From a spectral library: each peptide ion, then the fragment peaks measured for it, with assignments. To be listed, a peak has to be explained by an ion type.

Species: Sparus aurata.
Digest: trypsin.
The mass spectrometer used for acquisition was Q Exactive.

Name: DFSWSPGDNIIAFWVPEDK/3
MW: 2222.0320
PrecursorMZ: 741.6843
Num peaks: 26
159.090 46 immonium W
227.100 6 internal-PE
235.106 36 a(2)
262.138 22 y(2)
263.100 14 b(2)
270.107 7 internal-PGD
274.117 4 internal-SW
334.154 6 internal-FW
342.126 11 internal-PED
350.132 10 b(3)
373.169 5 y(3)-18
384.148 16 internal-PGDN
405.189 8 internal-AFW
470.219 8 y(4)-18
488.231 100 y(4)
497.232 19 internal-PGDNI
518.200 4 b(4)-18
587.298 20 y(5)
605.231 4 b(5)-18
610.315 5 internal-PGDNII
773.375 10 y(6)
920.446 13 y(7)
991.480 21 y(8)
1006.384 5 b(9)
1104.568 8 y(9)
1119.462 6 b(10)
Assignment confidence: very strong, 99%

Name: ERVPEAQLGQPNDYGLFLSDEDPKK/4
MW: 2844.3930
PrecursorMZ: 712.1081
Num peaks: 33
197.128 10 internal-VP
200.102 10 internal-AQ
201.086 13 internal-EA
201.122 11 internal-LS
212.102 14 internal-PN
226.118 10 internal-QP
226.154 24 internal-PK
227.102 14 internal-PE
299.170 11 internal-QLG
327.129 33 internal-PND
348.190 20 internal-FLS
357.174 10 y(6)-18^2
372.259 56 y(3)
385.219 13 b(3)
405.707 16 b(7)^2
593.301 10 b(5)-18
611.313 39 b(5)
616.327 13 y(5)
660.297 11 internal-PNDYGL
682.349 31 b(6)
731.354 10 y(6)
782.410 9 a(7)
810.407 100 b(7)
818.386 38 y(7)
869.417 52 y(15)^2
923.492 10 b(8)
924.935 10 y(16)-17^2
931.473 23 y(8)
980.515 14 b(9)
1078.536 28 y(9)
1108.568 16 b(10)
1248.642 26 y(11)
1411.706 11 y(12)
Assignment confidence: very strong, 99%

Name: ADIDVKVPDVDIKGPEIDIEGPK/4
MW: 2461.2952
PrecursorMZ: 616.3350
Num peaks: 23
187.070 30 b(2)
244.164 24 y(2)
301.185 26 y(3)
312.155 11 internal-VPD
344.144 10 internal-DID
415.181 10 b(4)
427.180 31 internal-PDVD
430.228 12 y(4)
442.263 26 internal-DVKV
540.264 17 internal-PDVDI
543.310 15 y(5)
591.819 18 y(11)^2
648.362 15 y(12)^2
658.332 17 y(6)
755.410 14 y(14)^2
771.422 14 y(7)
861.447 74 y(16)^2
882.446 13 y(8)-18
910.981 15 y(17)^2
953.493 10 b(9)
997.518 25 y(9)
1054.536 100 y(10)
1182.630 25 y(11)
Assignment confidence: strong, 90%